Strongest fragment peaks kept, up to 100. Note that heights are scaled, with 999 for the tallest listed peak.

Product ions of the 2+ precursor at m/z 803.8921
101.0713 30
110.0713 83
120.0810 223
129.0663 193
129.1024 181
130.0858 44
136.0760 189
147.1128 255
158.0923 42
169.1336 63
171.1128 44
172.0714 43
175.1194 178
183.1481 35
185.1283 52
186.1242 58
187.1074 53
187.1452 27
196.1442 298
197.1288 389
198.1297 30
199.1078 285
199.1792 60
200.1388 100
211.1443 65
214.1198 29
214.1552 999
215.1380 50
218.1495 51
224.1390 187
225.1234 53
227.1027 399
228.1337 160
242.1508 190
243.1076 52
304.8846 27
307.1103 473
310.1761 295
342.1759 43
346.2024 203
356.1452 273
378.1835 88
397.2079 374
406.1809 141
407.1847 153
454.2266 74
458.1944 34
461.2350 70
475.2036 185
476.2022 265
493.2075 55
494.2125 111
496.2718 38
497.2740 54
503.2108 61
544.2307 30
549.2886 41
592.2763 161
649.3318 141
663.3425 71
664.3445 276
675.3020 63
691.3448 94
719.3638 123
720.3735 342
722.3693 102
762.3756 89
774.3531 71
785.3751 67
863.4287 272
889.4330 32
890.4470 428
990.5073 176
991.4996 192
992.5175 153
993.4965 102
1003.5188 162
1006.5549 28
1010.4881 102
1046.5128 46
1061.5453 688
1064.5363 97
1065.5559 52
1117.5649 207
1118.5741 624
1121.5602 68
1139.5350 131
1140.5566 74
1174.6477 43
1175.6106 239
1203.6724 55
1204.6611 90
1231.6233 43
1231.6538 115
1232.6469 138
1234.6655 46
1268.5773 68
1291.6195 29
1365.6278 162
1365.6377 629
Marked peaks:
147.11	y1 +K
218.15	y2 +A
346.20	y3 +Q
461.24	y4 +D
592.28	y5 +M
691.34	y6 +V
762.38	y7 +A
863.43	y8 +T
1010.49	y9 +F
1139.54	y10 +E
1268.58	y11 +E
1365.64	y12 +P
242.15	b2 +QI
129.10	y1-H2O
130.09	y1-NH3
200.14	y2-H2O
224.14	b2-H2O
225.12	b2-NH3
101.07	a1
214.16	a2
356.15	internal PEE
503.21	internal PEEF
675.30	internal PEEFTA
120.08	Imm-F
Peptide: QIPEEFTAVMDQAK
Estimated confidence: near certain
Modifications: none; Backbone bonds with an ion: 12 of 13; Protein's organism: Bacillus subtilis; Observed mass: 1605.770 Da; Residues whose order the peaks leave open: Q1-I2

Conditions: Sample species: Bacillus subtilis subsp. subtilis str. 168. Conditions of this sample: strain: 168. Peptides were generated by digestion with trypsin. The peptides were measured on Q Exactive.